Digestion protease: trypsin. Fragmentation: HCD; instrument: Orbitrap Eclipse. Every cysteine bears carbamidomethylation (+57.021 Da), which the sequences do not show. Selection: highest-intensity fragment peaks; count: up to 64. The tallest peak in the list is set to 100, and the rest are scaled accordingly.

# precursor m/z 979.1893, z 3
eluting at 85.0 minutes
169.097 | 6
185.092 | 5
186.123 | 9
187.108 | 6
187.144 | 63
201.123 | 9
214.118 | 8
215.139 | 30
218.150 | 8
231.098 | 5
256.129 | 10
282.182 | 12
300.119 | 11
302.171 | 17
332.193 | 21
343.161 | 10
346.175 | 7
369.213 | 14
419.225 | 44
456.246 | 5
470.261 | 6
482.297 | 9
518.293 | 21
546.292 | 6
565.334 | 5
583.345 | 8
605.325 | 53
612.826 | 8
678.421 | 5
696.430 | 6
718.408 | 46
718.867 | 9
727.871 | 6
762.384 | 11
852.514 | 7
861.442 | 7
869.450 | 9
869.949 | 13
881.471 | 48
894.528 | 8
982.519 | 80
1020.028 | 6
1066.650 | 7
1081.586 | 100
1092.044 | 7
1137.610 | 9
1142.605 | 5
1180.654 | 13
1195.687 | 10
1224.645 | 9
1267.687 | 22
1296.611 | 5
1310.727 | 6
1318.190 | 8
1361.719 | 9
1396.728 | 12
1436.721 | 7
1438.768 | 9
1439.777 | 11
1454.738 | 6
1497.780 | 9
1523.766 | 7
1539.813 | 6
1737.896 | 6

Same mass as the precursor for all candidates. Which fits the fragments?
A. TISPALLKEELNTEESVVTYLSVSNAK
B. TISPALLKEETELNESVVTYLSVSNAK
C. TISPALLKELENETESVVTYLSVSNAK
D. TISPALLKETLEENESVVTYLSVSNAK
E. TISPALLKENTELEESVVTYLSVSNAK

TISPALLKELENETESVVTYLSVSNAK, candidate C. Ion types: b and y; matched: 19 for A, 18 for B, 22 for C, 18 for D and 18 for E.

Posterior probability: 99%
Explained peaks: 169.097 -> int PA | 185.092 -> int SP | 187.108 -> int SV | 187.144 -> a2 | 201.123 -> y2-NH3 | 215.139 -> b2 | 218.150 -> y2 | 231.098 -> int ET | 256.129 -> int SPA | 282.182 -> int PAL | 302.171 -> b3 | 332.193 -> y3 | 369.213 -> int ISPA | 419.225 -> y4 | 470.261 -> b5 | 518.293 -> y5 | 565.334 -> b6-H2O | 583.345 -> b6 | 605.325 -> y6 | 678.421 -> b7-H2O | 696.430 -> b7 | 718.408 -> y7 | 869.450 -> b16-H2O(2+) | 869.949 -> b16-H2O(2+) 13C | 881.471 -> y8 | 982.519 -> y9 | 1066.650 -> b10 | 1081.586 -> y10 | 1180.654 -> y11 | 1195.687 -> b11 | 1224.645 -> y22-H2O(2+) | 1267.687 -> y12 | 1396.728 -> y13 | 1438.768 -> b13 | 1439.777 -> b13 13C | 1497.780 -> y14 | 1539.813 -> b14 | 1737.896 -> b16-H2O